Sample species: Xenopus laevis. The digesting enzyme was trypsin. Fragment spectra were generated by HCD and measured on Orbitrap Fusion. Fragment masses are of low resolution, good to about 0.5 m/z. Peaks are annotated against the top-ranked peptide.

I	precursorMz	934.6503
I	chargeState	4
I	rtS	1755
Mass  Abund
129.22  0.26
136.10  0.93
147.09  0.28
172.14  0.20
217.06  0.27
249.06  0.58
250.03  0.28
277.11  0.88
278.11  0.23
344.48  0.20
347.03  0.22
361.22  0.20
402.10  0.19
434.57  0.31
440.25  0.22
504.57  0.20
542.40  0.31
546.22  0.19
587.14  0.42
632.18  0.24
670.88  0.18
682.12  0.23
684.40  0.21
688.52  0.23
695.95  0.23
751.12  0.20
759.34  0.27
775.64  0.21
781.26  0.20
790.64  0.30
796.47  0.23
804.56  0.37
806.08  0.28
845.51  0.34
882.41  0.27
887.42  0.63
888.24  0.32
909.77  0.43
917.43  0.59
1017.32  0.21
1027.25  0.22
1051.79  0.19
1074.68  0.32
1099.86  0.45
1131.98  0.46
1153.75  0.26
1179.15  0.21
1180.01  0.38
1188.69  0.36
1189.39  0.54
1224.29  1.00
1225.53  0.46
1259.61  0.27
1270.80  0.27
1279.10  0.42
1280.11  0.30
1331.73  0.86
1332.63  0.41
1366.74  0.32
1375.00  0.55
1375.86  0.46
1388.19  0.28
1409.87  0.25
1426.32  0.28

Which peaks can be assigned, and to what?
y1 at 147.09; y4 at 434.57; y6 at 684.40; y11 at 1188.69; y12 at 1259.61; y16++ at 887.42; y20++ at 1131.98; y22++ at 1224.29; y24++ at 1331.73; y30+++ at 1099.86; b2 at 277.11; b3 at 440.25; y1-H2O at 129.22; y7-NH3 at 796.47; b25-H2O++ at 1409.87; y8-H2O or y24-H2O+++ at 882.41; b16++ or y25+++ at 917.43; y25++ or b24++ at 1375.00; immonium Y at 136.10

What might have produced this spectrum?
IYYSEETTSSQANDDEEEQKEASNSSELHSAEK (prob. 0.99)

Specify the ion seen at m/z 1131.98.
The peak at m/z 1131.98 comes from y20++, that is, the last 20 residues (DDEEEQKEASNSSELHSAEK), charge 2+.

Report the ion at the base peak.
The signal at m/z 1224.29 is annotated y22++: the last 22 residues (ANDDEEEQKEASNSSELHSAEK), charge 2+.

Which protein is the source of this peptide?
1-phosphatidylinositol 4,5-bisphosphate phosphodiesterase gamma (plcg1.L, Q6NTX2), residues 510 to 542.

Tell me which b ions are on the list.
b2 and b3.